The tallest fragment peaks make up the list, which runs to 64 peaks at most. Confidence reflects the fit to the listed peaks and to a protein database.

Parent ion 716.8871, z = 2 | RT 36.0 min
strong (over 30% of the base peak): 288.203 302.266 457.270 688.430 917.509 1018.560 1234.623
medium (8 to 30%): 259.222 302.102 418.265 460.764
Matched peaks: y2 +LR = 288.203, y5 +TK[Lactyl]V = 688.430, y7 +ND = 917.509, y8 +T = 1018.560, y10 +SE = 1234.623
Likeliest peptide: VVSETNDTK[Lactyl]VLR
Conf.: 0.40
Next best: -
Measured neutral mass: 1431.760 Da

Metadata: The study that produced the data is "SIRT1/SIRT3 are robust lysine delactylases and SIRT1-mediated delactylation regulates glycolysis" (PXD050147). Sample origin: Homo sapiens. Recorded for this sample: strain: HepG2; material: cells; health: hepatoblastoma; genotype: wild type; extract: lysine lactylation peptide enrichment (pan anti-Kla). Digested with trypsin. Instrument: Q Exactive HF (fragmentation by HCD).